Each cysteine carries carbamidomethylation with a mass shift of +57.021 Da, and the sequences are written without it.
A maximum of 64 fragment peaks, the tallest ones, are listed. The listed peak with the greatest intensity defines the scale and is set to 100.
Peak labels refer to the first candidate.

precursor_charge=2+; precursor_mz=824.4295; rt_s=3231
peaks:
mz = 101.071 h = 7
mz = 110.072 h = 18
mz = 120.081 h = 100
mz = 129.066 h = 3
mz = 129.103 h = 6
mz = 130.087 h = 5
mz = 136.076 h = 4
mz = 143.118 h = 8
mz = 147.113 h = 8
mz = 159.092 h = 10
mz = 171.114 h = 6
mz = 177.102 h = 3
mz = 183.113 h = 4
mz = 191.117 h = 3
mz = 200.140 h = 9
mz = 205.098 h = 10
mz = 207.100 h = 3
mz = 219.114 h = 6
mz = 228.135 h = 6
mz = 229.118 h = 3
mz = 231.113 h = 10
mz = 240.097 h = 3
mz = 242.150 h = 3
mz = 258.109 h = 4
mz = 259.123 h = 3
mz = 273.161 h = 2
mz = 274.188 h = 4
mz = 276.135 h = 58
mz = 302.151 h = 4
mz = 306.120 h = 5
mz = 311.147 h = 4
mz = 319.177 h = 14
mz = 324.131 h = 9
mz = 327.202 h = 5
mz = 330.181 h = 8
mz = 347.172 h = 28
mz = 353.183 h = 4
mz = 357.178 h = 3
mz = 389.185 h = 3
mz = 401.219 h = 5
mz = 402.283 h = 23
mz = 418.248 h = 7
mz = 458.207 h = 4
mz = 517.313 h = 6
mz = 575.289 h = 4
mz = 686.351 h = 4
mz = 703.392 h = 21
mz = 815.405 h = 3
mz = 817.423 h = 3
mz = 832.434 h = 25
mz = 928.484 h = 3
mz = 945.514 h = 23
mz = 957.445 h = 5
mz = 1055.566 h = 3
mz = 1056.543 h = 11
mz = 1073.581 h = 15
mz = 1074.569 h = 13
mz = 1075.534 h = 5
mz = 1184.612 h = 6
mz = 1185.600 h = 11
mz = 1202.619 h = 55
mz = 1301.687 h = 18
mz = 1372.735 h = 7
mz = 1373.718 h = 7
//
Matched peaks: a2 (101.071), imm F (120.081), b2 (129.066), y1-H2O (129.103), y1-NH3 (130.087), internal AV-CO (143.118), y1 (147.113), imm W (159.092), internal AV (171.114), internal GF-CO (177.102), internal FA-CO (191.117), internal GF (205.098), internal FA (219.114), internal VE (229.118), internal EQ-H2O (240.097), internal QL (242.150), internal EQ (258.109), b3 (276.135), a4 (319.177), b4 (347.172), internal VEQ (357.178), y3 (402.283), y4 (517.313), b6 (575.289), y5 (703.392), y6-NH3 (815.405), y6 (832.434), y7-NH3 (928.484), y7 (945.514), y8-H2O (1055.566), y8-NH3 (1056.543), y8 (1073.581), y9-H2O (1184.612), y9-NH3 (1185.600), y9 (1202.619), y10 (1301.687), y11 (1372.735)
Putative peptide: AGFAVEQLEWDRVK
Certainty: 99%
PTMs: none; Formula: C75H114N20O22; Monoisotopic mass: 1646.8417 Da; Precursor mass error: +1.7 ppm; Intensity explained: 77%; Backbone bonds with an ion: 11 of 13; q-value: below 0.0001; Neutral mass: 1646.844 Da

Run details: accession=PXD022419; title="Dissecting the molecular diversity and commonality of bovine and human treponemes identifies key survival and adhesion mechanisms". Recorded for this sample: material: cell pellet. The protein sample was treated with trypsin for digestion. Acquisition instrument: Q Exactive.